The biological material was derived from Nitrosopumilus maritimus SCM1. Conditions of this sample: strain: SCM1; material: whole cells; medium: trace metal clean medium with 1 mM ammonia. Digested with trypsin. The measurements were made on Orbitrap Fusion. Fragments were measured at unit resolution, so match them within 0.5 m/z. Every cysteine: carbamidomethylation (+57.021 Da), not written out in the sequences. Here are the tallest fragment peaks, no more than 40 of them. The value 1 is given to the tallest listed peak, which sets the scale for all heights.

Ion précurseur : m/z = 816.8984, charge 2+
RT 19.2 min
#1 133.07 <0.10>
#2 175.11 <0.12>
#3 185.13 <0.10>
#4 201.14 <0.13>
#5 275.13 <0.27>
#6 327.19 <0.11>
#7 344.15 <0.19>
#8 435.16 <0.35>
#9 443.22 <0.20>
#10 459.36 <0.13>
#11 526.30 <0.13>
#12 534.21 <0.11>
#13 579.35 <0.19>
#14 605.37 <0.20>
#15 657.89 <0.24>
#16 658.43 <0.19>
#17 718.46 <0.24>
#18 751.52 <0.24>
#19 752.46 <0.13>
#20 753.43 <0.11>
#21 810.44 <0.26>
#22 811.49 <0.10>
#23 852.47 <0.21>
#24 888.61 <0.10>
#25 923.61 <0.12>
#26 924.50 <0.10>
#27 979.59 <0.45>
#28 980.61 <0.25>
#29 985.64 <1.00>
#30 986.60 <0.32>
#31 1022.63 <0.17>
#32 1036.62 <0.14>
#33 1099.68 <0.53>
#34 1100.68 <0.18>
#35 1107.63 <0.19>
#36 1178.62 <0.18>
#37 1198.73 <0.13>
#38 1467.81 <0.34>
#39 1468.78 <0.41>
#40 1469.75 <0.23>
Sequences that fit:
#1 TESHAAAIGGVTTMMR, probability 90%
#2 CNCVNPGIINSGSIK, probability 5%
Elemental formula: C66H113N21O23S2
Precursor error: +3.8 ppm
Share of listed intensity explained: 18%
Backbone bonds with an ion: 6 of 15
Species: Nitrosopumilus maritimus
Peaks accounted for, taking the likeliest candidate: a9 at 810.44, y8 at 852.47, y13++ at 658.43, y11 at 1107.63, b6-H2O at 579.35, y12 at 1178.62, y10 at 1036.62, b5 at 526.30, y1 at 175.11